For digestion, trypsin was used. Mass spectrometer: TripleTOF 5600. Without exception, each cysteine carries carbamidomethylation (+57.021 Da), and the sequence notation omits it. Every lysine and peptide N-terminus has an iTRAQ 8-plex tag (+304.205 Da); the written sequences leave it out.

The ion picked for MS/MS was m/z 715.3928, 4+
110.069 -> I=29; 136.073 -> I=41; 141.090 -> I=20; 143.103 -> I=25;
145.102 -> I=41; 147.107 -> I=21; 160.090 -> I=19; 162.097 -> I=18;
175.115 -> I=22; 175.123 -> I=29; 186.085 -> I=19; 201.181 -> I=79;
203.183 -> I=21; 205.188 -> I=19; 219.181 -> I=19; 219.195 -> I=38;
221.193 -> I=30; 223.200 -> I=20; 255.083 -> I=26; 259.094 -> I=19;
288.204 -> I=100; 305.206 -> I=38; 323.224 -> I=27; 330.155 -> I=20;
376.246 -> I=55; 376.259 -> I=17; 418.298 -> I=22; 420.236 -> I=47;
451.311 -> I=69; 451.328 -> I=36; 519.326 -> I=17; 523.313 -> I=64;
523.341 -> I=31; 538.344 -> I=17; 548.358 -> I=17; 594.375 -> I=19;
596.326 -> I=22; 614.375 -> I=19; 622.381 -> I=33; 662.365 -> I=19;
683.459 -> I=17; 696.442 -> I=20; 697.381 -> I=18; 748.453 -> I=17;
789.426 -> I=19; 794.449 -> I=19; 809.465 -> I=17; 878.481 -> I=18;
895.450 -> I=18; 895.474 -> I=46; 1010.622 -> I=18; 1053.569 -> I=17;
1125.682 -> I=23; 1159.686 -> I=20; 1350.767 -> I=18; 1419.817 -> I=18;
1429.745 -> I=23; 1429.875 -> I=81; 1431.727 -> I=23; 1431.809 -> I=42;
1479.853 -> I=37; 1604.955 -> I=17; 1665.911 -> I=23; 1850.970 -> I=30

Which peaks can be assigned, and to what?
[(288.204, "y2 +LR"), (523.341, "y6(2+)"), (1479.853, "y10"), (1665.911, "y12 +AN[Deamidated]"), (1850.970, "y14 +GQ"), (376.246, "b1 +A"), (523.313, "b2 +F"), (622.381, "b3 +V"), (794.449, "b5 +GN[Deamidated]"), (895.474, "b6 +T"), (789.426, "y11-NH3(2+)"), (136.073, "Imm-Y")]

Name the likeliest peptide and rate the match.
AFVGN[Deamidated]TIGQAN[Deamidated]GVYDKPLDLR (strong)

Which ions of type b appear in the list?
b1, b2, b3, b5 and b6.

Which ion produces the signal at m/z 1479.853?
The identity of the m/z 1479.853 peak is y10: the last 10 residues (GVYDKPLDLR), charge 1+.

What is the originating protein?
Thylakoid lumenal 17.4 kDa protein (Ahy_A08g037986, A0A445BSA5), residues 121 to 141; it is shared, with other genes numbering 1.

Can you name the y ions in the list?
y2, y6, y10, y12 and y14.